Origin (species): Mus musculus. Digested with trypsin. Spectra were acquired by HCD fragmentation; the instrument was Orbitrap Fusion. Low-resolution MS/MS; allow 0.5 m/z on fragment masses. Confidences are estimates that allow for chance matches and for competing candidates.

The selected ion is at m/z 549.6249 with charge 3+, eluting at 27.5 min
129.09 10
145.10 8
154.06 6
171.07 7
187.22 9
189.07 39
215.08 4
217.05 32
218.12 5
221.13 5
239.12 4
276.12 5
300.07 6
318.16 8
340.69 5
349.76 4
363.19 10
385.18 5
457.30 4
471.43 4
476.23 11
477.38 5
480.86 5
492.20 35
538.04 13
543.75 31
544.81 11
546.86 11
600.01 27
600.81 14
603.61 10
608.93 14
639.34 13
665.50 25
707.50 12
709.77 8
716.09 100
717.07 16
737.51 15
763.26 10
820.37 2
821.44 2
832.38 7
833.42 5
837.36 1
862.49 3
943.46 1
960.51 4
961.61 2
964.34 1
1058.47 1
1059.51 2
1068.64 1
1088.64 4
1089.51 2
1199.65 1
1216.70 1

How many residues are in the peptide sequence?
Number of residues: 14.

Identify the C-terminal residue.
Residue: lysine (K).

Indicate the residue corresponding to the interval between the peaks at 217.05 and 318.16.
The gap is 101.11, which matches threonine (T), residue mass 101.05.

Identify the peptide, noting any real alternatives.
SETLQQKDQILSEK
Probability: 99%
Lower-ranked matches: none close

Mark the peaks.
{"276.12": "y2", "363.19": "y3", "476.23": "y4", "832.38": "y7", "960.51": "y8", "480.86": "y8²⁺", "1088.64": "y9", "1216.70": "y10", "608.93": "y10²⁺", "665.50": "y11²⁺", "716.09": "y12²⁺", "217.05": "b2", "318.16": "b3", "1058.47": "b9", "129.09": "y1-H2O", "600.01": "y10-H2O²⁺", "300.07": "b3-H2O", "189.07": "a2", "543.75": "precursor-H2O³⁺", "961.61": "y8+i", "1089.51": "y9+i"}